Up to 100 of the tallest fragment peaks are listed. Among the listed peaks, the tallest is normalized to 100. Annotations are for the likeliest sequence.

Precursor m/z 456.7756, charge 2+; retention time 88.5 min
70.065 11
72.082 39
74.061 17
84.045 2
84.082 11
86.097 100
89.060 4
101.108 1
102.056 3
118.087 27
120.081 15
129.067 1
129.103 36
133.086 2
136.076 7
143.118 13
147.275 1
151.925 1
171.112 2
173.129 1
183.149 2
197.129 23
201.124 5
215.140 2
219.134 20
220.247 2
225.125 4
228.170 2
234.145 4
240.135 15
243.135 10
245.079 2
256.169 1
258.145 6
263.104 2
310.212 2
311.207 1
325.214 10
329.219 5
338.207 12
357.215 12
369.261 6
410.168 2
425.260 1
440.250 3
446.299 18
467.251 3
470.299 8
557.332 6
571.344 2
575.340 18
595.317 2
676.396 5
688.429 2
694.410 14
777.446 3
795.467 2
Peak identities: 118.087 (y1), 219.134 (y2), 446.299 (y4), 575.340 (y5), 688.429 (y6), 225.125 (b2), 338.207 (b3), 467.251 (b4), 694.410 (b6), 795.467 (b7), 201.124 (y2-H2O), 215.140 (y4-NH3^2), 557.332 (y5-H2O), 676.396 (b6-H2O), 777.446 (b7-H2O), 84.045 (a1), 197.129 (a2), 310.212 (a3), 228.170 (int. KV), 240.135 (int. EK-H2O), 243.135 (int. LE), 258.145 (int. EK), 311.207 (int. KVT-H2O), 329.219 (int. KVT), 357.215 (int. EKV), 470.299 (int. LEKV), 72.082 (V immonium), 74.061 (T immonium), 84.082 (K-NH3 immonium), 86.097 (L/I immonium), 101.108 (K immonium), 102.056 (E immonium)
Ranked matches:
1. [-17.0265]-QLLEKVTV 0.99
Modifications: cyclisation to pyroglutamate on the N-terminus
Mass error: +4.2 ppm
Backbone bonds with an ion: 5 of 7
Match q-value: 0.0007
Organism: Homo sapiens
Order not fixed by the main ion series: Q1-L2, K5-V6

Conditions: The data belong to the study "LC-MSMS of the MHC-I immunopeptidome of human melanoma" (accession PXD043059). Sample source (organism): Homo sapiens. Sample conditions: extract: MHC class I immunoprecipitated peptides. Protease: none. Instrument: orbitrap.